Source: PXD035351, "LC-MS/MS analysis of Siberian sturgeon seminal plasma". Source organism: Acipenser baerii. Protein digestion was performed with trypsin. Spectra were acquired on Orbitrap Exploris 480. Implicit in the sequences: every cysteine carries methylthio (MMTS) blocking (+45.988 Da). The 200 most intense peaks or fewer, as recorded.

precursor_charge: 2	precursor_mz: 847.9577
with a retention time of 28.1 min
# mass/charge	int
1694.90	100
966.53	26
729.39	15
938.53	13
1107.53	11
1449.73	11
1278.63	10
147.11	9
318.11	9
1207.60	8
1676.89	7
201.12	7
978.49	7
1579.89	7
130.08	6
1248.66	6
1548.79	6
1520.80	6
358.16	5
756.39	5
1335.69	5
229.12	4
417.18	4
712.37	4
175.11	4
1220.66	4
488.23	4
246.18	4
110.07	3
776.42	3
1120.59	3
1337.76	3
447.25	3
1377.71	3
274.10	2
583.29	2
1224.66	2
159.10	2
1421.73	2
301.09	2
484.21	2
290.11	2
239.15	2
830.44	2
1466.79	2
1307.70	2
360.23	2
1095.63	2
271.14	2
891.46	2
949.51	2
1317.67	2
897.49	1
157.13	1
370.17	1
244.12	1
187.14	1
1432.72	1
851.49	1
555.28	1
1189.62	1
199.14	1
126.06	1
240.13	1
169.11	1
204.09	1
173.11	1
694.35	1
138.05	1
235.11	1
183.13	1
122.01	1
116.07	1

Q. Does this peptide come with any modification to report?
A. No, nothing to report.

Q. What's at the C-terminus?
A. Lysine, K.

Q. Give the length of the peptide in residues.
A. Number of residues: 15.

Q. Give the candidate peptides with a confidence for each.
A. DLEIERPIPGQSNVK
Confidence: secure, 99%

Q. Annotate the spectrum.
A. y1-NH3 130.08 | y1 147.11 | a2 201.12 | b2 229.12 | y2 246.18 | b3 358.16 | y3 360.23 | internal PGQS 370.17 | y4 447.25 | internal PGQSN 484.21 | internal PGQSNV 583.29 | y7-NH3 712.37 | y7 729.39 | b6 756.39 | a8 938.53 | b8-NH3 949.51 | b8 966.53 | y10 1095.63 | b10 1120.59 | a11 1220.66 | y11 1224.66 | b11 1248.66 | a12 1307.70 | b12-H2O 1317.67 | b12 1335.69 | y12 1337.76 | a13 1421.73 | b13-NH3 1432.72 | b13 1449.73 | y13 1466.79 | a14 1520.80 | b14 1548.79 | y14 1579.89 | prec 1694.90

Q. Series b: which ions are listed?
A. b2, b3, b6, b8, b10, b11, b12, b13 and b14.

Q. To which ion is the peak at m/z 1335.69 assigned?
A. Ion b12 is the peak at m/z 1335.69: the first 12 residues (DLEIERPIPGQS), charge 1+.

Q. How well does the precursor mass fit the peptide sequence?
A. From the calculated m/z, 847.9572, an error of +0.6 ppm follows.